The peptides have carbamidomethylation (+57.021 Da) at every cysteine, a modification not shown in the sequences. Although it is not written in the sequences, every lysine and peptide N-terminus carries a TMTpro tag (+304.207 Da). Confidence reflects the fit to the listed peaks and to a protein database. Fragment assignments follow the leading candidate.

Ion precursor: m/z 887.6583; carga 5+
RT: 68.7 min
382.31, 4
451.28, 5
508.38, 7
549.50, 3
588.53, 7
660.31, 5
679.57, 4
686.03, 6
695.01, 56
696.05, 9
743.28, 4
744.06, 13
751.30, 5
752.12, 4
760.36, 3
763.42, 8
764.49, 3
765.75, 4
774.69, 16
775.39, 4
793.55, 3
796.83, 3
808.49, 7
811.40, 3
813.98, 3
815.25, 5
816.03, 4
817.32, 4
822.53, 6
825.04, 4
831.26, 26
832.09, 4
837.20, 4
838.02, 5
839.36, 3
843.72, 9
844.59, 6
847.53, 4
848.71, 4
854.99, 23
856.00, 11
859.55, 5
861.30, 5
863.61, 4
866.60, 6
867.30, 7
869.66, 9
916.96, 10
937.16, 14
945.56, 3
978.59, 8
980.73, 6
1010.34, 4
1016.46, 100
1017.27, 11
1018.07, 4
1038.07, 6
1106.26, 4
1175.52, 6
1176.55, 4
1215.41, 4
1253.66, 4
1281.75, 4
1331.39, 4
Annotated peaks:
mz,ion
451.28,y1+ +K
508.38,y2+ +G
763.42,y5+ +PSA
978.59,y7+ +TN
695.01,y11++
811.40,b4+
744.06,b7++ +NKE
1331.39,b19++
1016.46,b23+++
859.55,y6-H2O+
793.55,b4-H2O+
937.16,b11++ or y16++
764.49,y5+ iso1
Match: YTLENKEEGSLSDTEADAVSGQLPDPTTNPSAGK - firm
Formula: C171[13C]21H308N42[15N]6O70
Explained intensity: 42%
Species: Homo sapiens
Precursor neutral mass: 4433.255 Da
Residues the ladder does not order: Y1-E4, N5-E7, E8-V19, S20-L23, P24-T27, T28-N29, P30-A32

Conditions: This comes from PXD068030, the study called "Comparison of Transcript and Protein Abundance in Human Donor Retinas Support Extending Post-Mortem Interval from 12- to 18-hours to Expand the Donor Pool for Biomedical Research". Sample: Homo sapiens. Recorded for this sample: material: retina (macular punch inferior to fovea); mixed in multiplex: post-mortem interval 12 h and 18 h, 7 donors; fraction: high pH fraction 23% acetonitrile. The digestion used trypsin. How were the spectra acquired? On Orbitrap Eclipse, using CID. Fragment masses are of low resolution, good to about 0.5 m/z.